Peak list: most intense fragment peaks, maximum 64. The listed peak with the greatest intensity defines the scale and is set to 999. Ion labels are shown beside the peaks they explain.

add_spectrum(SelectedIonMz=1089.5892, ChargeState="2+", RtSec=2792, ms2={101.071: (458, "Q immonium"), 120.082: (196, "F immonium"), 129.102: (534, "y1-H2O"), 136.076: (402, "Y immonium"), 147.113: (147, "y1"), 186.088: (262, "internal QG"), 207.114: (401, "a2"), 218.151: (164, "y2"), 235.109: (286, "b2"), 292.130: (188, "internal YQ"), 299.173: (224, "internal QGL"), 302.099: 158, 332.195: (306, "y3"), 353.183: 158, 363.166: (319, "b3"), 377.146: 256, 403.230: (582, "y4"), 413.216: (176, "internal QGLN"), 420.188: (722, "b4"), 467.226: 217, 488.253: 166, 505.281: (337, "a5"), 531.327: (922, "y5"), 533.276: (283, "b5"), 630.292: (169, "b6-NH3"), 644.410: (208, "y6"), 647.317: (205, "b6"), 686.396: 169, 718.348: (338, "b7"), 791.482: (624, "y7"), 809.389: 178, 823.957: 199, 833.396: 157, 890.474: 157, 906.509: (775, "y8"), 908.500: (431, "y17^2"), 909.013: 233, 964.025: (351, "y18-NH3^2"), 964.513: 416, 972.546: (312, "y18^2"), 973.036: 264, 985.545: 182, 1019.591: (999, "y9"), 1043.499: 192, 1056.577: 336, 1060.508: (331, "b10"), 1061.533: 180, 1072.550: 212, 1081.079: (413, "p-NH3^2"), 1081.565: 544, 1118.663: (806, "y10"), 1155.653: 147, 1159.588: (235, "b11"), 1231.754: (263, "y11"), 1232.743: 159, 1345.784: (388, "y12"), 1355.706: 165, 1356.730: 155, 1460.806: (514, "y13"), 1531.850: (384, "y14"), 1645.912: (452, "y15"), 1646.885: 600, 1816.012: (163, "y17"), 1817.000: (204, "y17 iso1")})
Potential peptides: {"AYQGLNADNLVIDFIKANAK": 0.99}
Modifications: none | Molecular formula: C98H156N26O30 | Theoretical neutral mass: 2177.1481 Da | Precursor error: +7.2 ppm | Explained intensity: 73% | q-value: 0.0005 | Protein's organism: Methanococcus maripaludis | Precursor neutral mass: 2177.164 Da | Order not fixed by the main ion series: A1-Y2

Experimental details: Organisms in this study: Nitratidesulfovibrio vulgaris str. Hildenborough and Methanococcus maripaludis S2. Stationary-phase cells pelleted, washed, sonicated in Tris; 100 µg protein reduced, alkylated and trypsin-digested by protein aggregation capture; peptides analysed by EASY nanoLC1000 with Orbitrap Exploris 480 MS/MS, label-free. Recorded for this sample: treatment: monoculture; material: whole cells; medium: CCMA medium, anaerobic, 37 °C; time: stationary phase. Digested with trypsin. MS2 spectra: HCD, acquired on Orbitrap Exploris 480.